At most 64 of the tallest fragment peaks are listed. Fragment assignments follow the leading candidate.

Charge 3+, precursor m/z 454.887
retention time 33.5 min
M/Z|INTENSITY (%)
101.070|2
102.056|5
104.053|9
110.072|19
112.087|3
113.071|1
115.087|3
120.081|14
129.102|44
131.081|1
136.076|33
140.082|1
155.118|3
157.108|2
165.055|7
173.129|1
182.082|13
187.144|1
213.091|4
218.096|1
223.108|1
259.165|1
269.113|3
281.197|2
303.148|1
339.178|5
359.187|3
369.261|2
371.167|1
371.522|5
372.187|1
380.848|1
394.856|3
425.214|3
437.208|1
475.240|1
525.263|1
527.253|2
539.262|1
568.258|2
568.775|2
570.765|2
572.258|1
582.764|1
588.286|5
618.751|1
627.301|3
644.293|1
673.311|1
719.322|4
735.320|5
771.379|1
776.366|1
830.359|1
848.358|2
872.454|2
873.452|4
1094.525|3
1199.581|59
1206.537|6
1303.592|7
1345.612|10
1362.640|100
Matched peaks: y1 at 182.082 | y2 at 269.113 | y3 at 425.214 | y4 at 588.286 | y5 at 719.322 | y6 at 848.358 | y8++ at 568.258 | y9 at 1206.537 | b3 at 359.187 | b8 at 1094.525 | y6-H2O at 830.359 | b5-NH3 at 627.301 | b8-NH3++ at 539.262 | b9-NH3++ at 582.764 | prec at 1362.640 | imm. E at 102.056 | imm. M at 104.053 | imm. R-NH3 at 112.087 | imm. Y at 136.076
Assignment: RAMREMYRSY
Reliability: 0.99
Next best: none
Mods: none | Protein's organism: Homo sapiens

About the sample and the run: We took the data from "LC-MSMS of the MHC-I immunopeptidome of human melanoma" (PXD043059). Species: Homo sapiens. Digestion protocol: none (no protease). Acquisition was done on orbitrap.